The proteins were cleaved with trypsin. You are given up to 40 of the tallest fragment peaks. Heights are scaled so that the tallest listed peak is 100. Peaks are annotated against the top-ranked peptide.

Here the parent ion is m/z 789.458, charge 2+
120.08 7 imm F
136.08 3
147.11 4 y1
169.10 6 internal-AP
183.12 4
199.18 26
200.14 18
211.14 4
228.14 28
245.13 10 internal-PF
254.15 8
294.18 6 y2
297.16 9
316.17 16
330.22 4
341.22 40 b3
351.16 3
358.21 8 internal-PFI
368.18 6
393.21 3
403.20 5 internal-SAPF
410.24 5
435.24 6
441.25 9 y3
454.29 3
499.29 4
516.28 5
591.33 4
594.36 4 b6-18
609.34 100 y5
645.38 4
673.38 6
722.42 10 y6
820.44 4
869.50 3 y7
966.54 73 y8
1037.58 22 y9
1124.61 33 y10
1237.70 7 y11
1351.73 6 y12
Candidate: ILNLSAPFIPAFFK, 99%
Modifications: none; Formula: C80H120N16O17; Calculated monoisotopic mass: 1576.9017 Da; Bond coverage: 11 of 13; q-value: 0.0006; Precursor neutral mass: 1576.901 Da